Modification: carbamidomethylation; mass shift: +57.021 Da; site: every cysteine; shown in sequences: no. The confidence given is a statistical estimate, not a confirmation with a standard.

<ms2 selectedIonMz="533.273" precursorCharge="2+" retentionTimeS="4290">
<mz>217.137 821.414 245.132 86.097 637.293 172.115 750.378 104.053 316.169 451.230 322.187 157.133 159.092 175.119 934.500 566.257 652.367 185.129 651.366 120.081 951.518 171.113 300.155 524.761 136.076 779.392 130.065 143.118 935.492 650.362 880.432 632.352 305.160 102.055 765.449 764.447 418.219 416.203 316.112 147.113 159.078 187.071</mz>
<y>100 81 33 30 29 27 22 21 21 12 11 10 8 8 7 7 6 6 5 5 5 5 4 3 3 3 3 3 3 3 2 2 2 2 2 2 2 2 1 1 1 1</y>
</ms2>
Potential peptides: {"MIAIADEFR": "99%"}
PTMs: none
Theoretical neutral mass: 1064.5325 Da
Bond coverage: 8 of 8
Order taken from the database: none
Fragment annotation: 217.137 is a2 | 821.414 is y7 | 245.132 is b2 | 86.097 is imm(L/I) | 637.293 is y5 | 750.378 is y6 | 104.053 is imm(M) | 316.169 is b3 | 451.230 is y3 | 322.187 is y2 | 157.133 is internal-IA-28 | 175.119 is y1 | 934.500 is y8 | 566.257 is y4 | 185.129 is internal-IA | 120.081 is imm(F) | 300.155 is internal-IAD | 524.761 is precursor-17(2+) | 305.160 is y2-17 | 102.055 is imm(E) | 316.112 is internal-ADE | 159.078 is internal-AD-28 | 187.071 is internal-AD

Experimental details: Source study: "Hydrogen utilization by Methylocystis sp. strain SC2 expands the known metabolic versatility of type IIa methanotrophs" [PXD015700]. The sample originates from Methylocystis hydrogenophila. The sample: strain: SC2; material: cells. Protease: trypsin. Instrument: Q Exactive.